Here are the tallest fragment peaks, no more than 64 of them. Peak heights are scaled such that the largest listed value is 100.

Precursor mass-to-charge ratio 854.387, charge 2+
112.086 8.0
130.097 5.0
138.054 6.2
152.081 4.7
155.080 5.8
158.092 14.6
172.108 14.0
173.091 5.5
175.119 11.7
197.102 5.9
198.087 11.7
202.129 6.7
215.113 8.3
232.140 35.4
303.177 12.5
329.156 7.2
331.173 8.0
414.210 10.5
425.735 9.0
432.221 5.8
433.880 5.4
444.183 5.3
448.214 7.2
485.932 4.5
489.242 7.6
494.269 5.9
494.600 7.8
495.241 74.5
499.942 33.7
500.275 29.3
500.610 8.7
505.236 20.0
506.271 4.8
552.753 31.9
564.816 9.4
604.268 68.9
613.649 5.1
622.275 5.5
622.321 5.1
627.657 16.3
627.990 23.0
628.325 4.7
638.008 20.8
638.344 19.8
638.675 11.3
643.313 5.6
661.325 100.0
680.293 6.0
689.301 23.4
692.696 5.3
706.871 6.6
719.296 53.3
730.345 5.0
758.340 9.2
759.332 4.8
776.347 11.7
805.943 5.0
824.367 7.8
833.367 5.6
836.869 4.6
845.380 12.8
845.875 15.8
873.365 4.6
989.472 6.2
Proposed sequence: (itraq4)-GETGDDGRDGVGSEGR
Estimated confidence: firm
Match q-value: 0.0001 | Protein match: Collagen alpha-3(VI) chain (COL6A3, P12111) | Protein positions: 2291-2306 | Observed mass: 1706.759 Da
Identified fragments:
661.325 → y7
495.241 → y10^2
604.268 → b5
719.296 → b6
232.140 → y2
552.753 → y11^2
689.301 → y14^2
505.236 → y5
845.875 → p-17^2
158.092 → y1-17
845.380 → p-18^2
303.177 → a2
175.119 → y1
776.347 → y8
414.210 → b3-18
758.340 → y8-18
215.113 → y2-17
112.086 → imm. R-17
331.173 → b2
489.242 → b4
329.156 → int. DGR
448.214 → y4
202.129 → b1
989.472 → y10
680.293 → y14-18^2
432.221 → b3
643.313 → y7-18
444.183 → int. DDGR
759.332 → y8-17

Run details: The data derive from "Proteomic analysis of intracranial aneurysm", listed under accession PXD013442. The sample was sourced from Homo sapiens. The sample: material: brain vessel tissue; groups in itraq mix: control and three intracranial aneurysm subgroups (pooled). enzyme=trypsin. Recorded with HCD fragmentation (instrument: LTQ Orbitrap).